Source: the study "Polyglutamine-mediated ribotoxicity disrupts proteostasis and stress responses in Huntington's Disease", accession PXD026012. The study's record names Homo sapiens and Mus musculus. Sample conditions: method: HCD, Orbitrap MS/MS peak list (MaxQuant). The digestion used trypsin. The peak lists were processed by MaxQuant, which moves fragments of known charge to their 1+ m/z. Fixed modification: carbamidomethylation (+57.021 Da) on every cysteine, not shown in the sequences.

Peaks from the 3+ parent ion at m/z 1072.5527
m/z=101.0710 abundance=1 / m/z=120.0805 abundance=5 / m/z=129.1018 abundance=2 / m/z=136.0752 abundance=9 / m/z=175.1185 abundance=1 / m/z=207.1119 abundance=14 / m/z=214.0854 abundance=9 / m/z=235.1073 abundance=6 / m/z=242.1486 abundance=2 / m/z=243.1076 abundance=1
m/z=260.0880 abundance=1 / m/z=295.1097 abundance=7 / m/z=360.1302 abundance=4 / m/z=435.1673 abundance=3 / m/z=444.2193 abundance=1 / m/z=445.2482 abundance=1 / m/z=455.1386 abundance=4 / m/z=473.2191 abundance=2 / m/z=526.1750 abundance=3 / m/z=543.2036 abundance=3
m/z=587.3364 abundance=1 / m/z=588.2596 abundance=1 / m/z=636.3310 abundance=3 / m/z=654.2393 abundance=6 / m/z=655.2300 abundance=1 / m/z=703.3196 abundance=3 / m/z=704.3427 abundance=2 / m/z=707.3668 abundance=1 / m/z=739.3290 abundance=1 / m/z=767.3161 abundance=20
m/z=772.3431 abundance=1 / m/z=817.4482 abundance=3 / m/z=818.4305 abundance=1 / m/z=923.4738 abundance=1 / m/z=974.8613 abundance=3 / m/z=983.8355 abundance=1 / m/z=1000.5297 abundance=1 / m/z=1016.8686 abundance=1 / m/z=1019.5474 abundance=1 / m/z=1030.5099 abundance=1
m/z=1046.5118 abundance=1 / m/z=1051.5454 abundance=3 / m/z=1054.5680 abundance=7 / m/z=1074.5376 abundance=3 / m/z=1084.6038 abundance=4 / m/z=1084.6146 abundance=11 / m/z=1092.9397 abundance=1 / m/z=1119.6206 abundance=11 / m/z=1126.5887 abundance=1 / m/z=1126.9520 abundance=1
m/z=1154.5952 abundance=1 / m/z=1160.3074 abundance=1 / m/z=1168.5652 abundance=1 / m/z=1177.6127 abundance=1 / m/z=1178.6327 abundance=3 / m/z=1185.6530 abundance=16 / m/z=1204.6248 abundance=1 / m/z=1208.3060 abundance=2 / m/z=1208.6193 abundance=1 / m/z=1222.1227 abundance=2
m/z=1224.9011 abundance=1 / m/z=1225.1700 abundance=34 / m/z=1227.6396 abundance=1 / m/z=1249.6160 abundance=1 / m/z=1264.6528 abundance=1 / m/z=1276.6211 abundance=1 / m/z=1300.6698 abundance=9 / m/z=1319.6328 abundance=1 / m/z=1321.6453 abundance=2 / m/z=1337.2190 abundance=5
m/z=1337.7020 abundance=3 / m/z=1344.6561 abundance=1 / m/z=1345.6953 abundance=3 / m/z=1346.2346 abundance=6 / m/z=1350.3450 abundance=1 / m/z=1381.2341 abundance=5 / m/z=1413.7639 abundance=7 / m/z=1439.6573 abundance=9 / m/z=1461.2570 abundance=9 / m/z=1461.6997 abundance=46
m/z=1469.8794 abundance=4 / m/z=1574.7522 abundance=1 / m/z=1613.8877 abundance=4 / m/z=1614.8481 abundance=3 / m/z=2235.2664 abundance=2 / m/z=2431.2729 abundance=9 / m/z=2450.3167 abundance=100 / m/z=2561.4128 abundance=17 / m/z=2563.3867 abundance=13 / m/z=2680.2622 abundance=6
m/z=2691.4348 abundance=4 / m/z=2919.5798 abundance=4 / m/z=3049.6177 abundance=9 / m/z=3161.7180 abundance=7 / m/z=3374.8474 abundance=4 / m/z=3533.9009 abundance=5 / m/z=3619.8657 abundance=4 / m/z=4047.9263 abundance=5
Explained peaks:
101.0710  immonium Q
120.0805  immonium F
175.1185  y1+
295.1097  b2+
360.1302  internal CAQ
455.1386  b3+
473.2191  internal CAQL
526.1750  b4+
636.3310  internal PNPVLD
654.2393  b5+
703.3196  b6-CH4SO+
767.3161  b6+
817.4482  y7+
1084.6146  y10+
1119.6206  y21++
1185.6530  y11+
1225.1700  y23++
1300.6698  y12+
1337.2190  y25-NH3++
1381.2341  y26++
1413.7639  y13+
1461.2570  y27++
1613.8877  y15+
2431.2729  y23-H2O+
Ranked matches:
1) FM(ox)CAQLPNPVLDSISIIDTPGILSGEKQR (fairly confident)
PTMs: oxidation on M2; Formula: C140H231N37O45S2; Theoretical neutral mass: 3214.6366 Da; Intensity explained: 33%; Measured neutral mass: 3214.636 Da